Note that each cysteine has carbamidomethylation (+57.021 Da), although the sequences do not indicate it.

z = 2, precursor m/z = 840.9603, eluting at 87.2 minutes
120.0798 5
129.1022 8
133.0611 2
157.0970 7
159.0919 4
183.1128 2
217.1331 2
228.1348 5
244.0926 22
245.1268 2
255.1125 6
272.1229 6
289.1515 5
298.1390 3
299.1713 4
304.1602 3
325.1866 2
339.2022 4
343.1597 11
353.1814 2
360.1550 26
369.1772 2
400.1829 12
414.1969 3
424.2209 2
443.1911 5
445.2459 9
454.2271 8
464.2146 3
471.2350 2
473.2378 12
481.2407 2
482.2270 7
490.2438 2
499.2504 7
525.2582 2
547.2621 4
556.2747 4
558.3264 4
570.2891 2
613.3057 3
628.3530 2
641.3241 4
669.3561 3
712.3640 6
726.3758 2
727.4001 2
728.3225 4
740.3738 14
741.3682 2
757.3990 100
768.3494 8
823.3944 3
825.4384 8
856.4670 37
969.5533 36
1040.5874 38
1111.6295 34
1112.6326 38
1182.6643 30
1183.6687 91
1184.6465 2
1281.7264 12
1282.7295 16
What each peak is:
  757.3990 y6
  1040.5874 y9
  1112.6326 y10 isotope
  856.4670 y7
  969.5533 y8
  1111.6295 y10
  1182.6643 y11
  244.0926 internal DQ
  1282.7295 y12 isotope
  740.3738 y6-NH3
  400.1829 b4
  1281.7264 y12
  343.1597 internal VDQ
  825.4384 b9
  129.1022 a2
  482.2270 b5-NH3
  499.2504 b5
  157.0970 b2
  712.3640 b8
  272.1229 b3
  228.1348 internal QV
  159.0919 imm W
  547.2621 y4
  299.1713 internal QVA
  641.3241 b7
  304.1602 y2
  414.1969 internal DQVA
  570.2891 b6
  490.2438 y3
  481.2407 b5-H2O
Best candidate: GVDQVAAALVPLGWRE (99%)
Formula: C76H121N21O22; Theoretical neutral mass: 1679.8995 Da; Intensity explained: 67%; Organism: Sordaria macrospora; Neutral mass: 1679.906 Da; Order not fixed by the main ion series: G1-V2, P11-L12, R15-E16

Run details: The sample under study is from Sordaria macrospora. Recorded for this sample: strain: R19027 (wild type); genotype: wild type; genome: PRJNA391581; material: mycelium; time: 7 days; medium: BMM liquid medium; method: trypsin digestion, pH 8. The proteins underwent trypsin digestion.